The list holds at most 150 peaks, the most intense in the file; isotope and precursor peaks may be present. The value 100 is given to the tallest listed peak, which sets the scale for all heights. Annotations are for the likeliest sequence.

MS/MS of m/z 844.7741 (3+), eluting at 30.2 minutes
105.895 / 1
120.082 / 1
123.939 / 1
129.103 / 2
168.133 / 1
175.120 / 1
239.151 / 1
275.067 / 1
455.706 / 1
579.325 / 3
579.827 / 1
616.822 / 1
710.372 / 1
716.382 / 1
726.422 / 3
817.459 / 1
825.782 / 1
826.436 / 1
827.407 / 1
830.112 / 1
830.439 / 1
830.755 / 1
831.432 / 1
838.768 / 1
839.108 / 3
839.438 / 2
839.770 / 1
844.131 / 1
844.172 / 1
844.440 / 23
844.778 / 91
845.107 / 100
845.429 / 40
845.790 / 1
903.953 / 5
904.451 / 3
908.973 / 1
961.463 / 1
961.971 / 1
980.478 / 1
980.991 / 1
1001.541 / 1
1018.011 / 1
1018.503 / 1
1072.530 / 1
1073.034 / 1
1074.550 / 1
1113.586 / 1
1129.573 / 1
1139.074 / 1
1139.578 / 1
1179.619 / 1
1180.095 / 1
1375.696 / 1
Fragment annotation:
175.120 y1
1001.541 y9
579.325 y10^2
710.372 y12^2
903.953 y16^2
961.463 y17^2
1018.011 y18^2
1074.550 y19^2
1139.074 y20^2
726.422 b6
1113.586 b10
1375.696 b12
980.478 b17^2
1072.530 b19^2
1179.619 b21^2
239.151 b2-NH3
838.768 precursor-H2O^3
839.108 precursor-NH3^3
844.778 precursor^3
120.082 imm(F)
579.827 y10^2 M+1
839.438 precursor-NH3^3 M+1
839.770 precursor-NH3^3 M+2
845.107 precursor^3 M+1
904.451 y16^2 M+1
961.971 y17^2 M+1
1073.034 b19^2 M+1
1139.578 y20^2 M+1
Peptide call: VRELIDMGAQFDRENGQLALTR (prob. 99%)
Precursor error: +3.6 ppm; Matched intensity: 74%; Cleavages seen: 11 of 21; Precursor neutral mass: 2531.300 Da; Order not shown by the fragments: V1-R2, M7-Q10, F11-D12, E14-Q17, L18-A19, L20-T21

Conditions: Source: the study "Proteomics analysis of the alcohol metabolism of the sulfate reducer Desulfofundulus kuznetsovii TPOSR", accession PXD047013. In terms of species, the sample is from Desulfofundulus sp. TPOSR. Protease: trypsin. MS/MS on Orbitrap Exploris 480, fragmentation by HCD.